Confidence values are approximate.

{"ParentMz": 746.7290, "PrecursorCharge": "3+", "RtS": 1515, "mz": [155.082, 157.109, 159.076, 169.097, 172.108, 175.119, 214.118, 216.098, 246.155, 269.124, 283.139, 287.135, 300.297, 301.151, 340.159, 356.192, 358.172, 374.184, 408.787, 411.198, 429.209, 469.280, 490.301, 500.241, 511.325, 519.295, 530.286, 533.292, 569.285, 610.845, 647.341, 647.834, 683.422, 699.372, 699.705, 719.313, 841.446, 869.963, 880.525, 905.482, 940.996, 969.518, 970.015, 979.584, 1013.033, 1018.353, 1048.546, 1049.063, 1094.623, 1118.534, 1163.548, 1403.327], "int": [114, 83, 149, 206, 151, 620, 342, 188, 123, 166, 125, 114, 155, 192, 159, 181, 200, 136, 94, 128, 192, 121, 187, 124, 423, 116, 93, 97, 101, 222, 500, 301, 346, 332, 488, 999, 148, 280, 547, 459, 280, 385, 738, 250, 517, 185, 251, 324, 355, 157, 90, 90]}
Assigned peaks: y5 = 511.325; y9 = 880.525; y10 = 979.584; y10++ = 490.301; y11 = 1094.623; y16++ = 841.446; y17++ = 869.963; y18++ = 905.482; y19++ = 940.996; y20++ = 969.518; y21++ = 1013.033; y22++ = 1048.546; y22+++ = 699.372; b3 = 214.118; b4 = 301.151; b5 = 358.172; b6 = 429.209; b7 = 500.241; b4-H2O = 283.139; b5-H2O = 340.159; b6-H2O = 411.198; int(GP) = 155.082; int(AS) = 159.076; int(ASG) = 216.098; int(AASG) = 287.135; y22+++ M+1 = 699.705; y20++ M+1 = 970.015
Hits:
- AAASGAAGDKDTKDVSGPKPGPLK 90%
Modifications: none | Elemental formula: C95H160N28O34 | Calculated mass: 2237.1652 Da

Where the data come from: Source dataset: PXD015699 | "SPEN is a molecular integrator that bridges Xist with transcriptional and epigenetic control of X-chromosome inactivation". The specimen is from Mus musculus. Sample conditions: material: nuclear extract; extract: GFP-trap immunoprecipitate. Digestion was done with trypsin. Which instrument and fragmentation? Q Exactive HF-X and HCD.